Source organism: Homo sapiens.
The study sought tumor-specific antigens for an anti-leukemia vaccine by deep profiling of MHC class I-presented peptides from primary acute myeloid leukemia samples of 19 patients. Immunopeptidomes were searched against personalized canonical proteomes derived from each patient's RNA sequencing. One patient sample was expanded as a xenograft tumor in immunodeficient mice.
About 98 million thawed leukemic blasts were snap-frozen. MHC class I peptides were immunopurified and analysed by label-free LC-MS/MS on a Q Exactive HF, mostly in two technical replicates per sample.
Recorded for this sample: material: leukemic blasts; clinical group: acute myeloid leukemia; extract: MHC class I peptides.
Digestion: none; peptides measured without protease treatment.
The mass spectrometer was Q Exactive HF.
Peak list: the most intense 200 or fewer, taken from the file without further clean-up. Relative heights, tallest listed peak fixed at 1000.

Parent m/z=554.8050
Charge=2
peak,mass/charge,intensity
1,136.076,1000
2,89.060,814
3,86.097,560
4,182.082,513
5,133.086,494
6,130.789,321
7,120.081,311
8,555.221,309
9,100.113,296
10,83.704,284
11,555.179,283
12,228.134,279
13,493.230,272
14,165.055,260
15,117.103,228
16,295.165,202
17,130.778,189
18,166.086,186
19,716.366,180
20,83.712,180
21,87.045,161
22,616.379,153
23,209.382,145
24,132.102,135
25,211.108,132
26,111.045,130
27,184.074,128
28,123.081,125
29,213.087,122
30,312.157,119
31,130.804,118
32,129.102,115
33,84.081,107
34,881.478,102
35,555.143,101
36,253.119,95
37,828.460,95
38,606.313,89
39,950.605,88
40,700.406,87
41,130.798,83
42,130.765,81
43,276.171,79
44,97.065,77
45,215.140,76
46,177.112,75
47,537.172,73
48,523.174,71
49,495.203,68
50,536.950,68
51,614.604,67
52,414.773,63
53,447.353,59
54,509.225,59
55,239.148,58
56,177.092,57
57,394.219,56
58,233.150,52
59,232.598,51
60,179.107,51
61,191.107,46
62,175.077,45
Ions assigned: 182.082 -> y(1) +Y, 493.230 -> y(4) +PDV, 606.313 -> y(5) +L, 881.478 -> y(7) +FK, 228.134 -> b(2) +VQ, 616.379 -> b(5) +FKL, 828.460 -> b(7) +PD, 211.108 -> b(2)-NH3, 312.157 -> internal-PDV, 84.081 -> imm(K-NH3), 86.097 -> imm(L/I), 120.081 -> imm(F), 136.076 -> imm(Y)
Matches:
1. VQFKLPDVY 0.99
Modifications: none | Molecular formula: C54H81N11O14 | Monoisotopic mass: 1107.5964 Da | Precursor mass error: -0.9 ppm | Bond coverage: 5 of 8 | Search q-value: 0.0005 | Residues the ladder does not order: V1-Q2, F3-K4, P6-D7